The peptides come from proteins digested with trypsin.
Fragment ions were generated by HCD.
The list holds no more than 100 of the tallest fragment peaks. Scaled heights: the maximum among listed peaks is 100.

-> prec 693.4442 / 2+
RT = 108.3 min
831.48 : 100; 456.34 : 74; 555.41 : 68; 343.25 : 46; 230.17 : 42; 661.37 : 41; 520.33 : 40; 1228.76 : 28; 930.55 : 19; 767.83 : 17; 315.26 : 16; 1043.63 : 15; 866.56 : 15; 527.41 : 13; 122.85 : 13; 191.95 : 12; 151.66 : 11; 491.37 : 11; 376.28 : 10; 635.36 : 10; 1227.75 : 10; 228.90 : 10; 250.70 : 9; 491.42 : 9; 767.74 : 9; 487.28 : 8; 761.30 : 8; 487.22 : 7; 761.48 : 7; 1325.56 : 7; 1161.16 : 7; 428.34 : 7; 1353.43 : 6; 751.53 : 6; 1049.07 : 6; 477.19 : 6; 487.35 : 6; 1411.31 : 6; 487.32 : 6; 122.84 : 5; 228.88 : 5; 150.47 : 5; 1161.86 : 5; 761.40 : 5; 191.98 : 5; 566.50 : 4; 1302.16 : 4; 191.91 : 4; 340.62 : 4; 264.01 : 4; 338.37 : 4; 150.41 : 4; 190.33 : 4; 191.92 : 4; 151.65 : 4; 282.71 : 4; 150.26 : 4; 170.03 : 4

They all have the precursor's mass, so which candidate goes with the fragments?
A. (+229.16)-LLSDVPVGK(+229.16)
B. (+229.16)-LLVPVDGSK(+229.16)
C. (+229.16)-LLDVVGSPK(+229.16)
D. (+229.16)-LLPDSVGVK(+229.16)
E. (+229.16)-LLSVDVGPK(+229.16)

B, sequence (+229.16)-LLVPVDGSK(+229.16). The number of matched b and y ions is 5 for A, 11 for B, 5 for C, 5 for D and 5 for E.

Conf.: 0.99
Annotation: 230.17 tag ion, 315.26 a1, 343.25 b1, 376.28 y1, 428.34 a2, 456.34 b2, 520.33 y3, 527.41 a3, 555.41 b3, 635.36 y4, 751.53 b5, 831.48 y6, 866.56 b6, 930.55 y7, 1043.63 y8